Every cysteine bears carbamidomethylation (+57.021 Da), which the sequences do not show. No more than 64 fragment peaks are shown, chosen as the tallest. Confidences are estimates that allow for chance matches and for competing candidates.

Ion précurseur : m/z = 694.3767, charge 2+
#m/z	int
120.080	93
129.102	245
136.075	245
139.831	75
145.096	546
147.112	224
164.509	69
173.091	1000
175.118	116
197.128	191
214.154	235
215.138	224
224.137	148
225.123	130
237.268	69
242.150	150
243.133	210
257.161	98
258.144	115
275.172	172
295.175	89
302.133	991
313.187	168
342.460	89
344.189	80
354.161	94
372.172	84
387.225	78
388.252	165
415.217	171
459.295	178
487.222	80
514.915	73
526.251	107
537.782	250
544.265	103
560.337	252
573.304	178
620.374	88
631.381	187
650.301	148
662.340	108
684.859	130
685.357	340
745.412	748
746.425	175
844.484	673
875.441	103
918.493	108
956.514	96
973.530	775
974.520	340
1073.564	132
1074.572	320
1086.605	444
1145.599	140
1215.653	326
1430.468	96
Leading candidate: TAELEVNATALQK (confidence 0.99)
Modified residues: none
Chemical formula: C59H102N16O22
Mass error: +2.4 ppm
Cleavages seen: 11 of 12
Observed mass: 1386.739 Da
Order not shown by the fragments: T1-A2
Annotated peaks: 129.102 y1-H2O, 145.096 a2, 147.112 y1, 173.091 b2, 214.154 int(LQ-CO), 215.138 int(EL-CO), 225.123 int(EL-H2O), 242.150 int(LQ), 243.133 int(EL), 257.161 y2-H2O, 258.144 y2-NH3, 275.172 y2, 302.133 b3, 313.187 int(ALQ), 372.172 int(ELE), 387.225 a4, 388.252 y3, 415.217 b4, 459.295 y4, 526.251 b5-H2O, 544.265 b5, 560.337 y5, 631.381 y6, 685.357 parent-H2O++, 745.412 y7, 844.484 y8, 956.514 y9-NH3, 973.530 y9, 1086.605 y10, 1215.653 y11

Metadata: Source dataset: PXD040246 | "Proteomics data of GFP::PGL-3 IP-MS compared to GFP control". Sample origin: Caenorhabditis elegans. Sample details: material: embryos; treatment: heat stress (26 °C); extract: GFP-Trap immunoprecipitation. Digested with trypsin. Acquisition: HCD on Orbitrap Exploris 480.